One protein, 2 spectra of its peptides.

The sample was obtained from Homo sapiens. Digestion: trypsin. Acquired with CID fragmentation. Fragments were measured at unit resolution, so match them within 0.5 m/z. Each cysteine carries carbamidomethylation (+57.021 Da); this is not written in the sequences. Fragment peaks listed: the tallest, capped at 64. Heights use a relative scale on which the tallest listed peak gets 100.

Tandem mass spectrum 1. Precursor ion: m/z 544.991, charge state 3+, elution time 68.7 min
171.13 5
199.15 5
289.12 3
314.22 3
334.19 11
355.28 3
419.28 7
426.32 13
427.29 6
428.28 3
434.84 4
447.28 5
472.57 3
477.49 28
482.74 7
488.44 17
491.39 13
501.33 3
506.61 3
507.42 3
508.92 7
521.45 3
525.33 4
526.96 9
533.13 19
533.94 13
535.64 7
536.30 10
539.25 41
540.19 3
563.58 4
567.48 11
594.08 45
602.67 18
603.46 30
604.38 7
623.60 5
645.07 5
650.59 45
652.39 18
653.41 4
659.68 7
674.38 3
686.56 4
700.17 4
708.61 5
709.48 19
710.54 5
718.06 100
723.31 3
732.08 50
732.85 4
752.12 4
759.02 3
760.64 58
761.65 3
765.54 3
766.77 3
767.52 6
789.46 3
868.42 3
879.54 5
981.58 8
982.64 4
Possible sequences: {"LGYLVAHNLLLAHAK": "high, 99%"}
Ion assignments: 171.13 b2; 334.19 b3; 355.28 y3; 419.28 a4; 426.32 y4; 434.84 b8++; 447.28 b4; 488.44 y13+++; 491.39 b9++; 508.92 y9++; 594.08 y11++; 650.59 y12++; 652.39 y6; 653.41 y6 isotope; 708.61 b13++; 732.08 y13++; 760.64 y14++; 765.54 y7; 868.42 b8; 879.54 y8; 981.58 b9; 982.64 b9 isotope

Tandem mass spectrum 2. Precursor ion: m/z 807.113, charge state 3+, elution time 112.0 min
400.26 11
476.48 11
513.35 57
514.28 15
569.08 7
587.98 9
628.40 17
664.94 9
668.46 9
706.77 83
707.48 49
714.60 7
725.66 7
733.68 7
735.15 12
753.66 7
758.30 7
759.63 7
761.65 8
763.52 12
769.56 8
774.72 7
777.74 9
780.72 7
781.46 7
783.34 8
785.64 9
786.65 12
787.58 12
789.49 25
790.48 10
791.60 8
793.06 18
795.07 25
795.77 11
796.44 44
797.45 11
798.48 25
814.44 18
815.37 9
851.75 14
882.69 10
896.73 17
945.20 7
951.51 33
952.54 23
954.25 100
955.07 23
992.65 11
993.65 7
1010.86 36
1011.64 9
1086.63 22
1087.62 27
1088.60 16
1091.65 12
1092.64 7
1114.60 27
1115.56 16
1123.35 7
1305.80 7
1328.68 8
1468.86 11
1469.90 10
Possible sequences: {"LRELGVQPVVTLYHWDLPQR": "high, 99%"}
Ion assignments: 400.26 y3; 476.48 y7++; 513.35 y4; 514.28 y4 isotope; 587.98 b11-H2O++; 628.40 y5; 664.94 y10++; 668.46 b6; 706.77 b18+++; 714.60 y11++; 735.15 b13++; 769.56 y19+++; 796.44 b7; 814.44 y6; 815.37 y6 isotope; 896.73 b15++; 945.20 b16-H2O++; 951.51 y7; 952.54 y7 isotope; 954.25 b16++; 992.65 b9; 993.65 b9 isotope; 1010.86 b17++ or y17++; 1091.65 b10; 1092.64 b10 isotope; 1114.60 y8; 1115.56 y8 isotope; 1123.35 b19++; 1305.80 b12; 1328.68 y10; 1468.86 b13; 1469.90 b13 isotope

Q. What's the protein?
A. Klotho (KL, Q9UEF7).

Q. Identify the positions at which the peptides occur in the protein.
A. LRELGVQPVVTLYHWDLPQR (180-199), LGYLVAHNLLLAHAK (263-277).

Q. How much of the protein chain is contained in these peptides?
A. Out of 1012 residues, 35; that is 3%.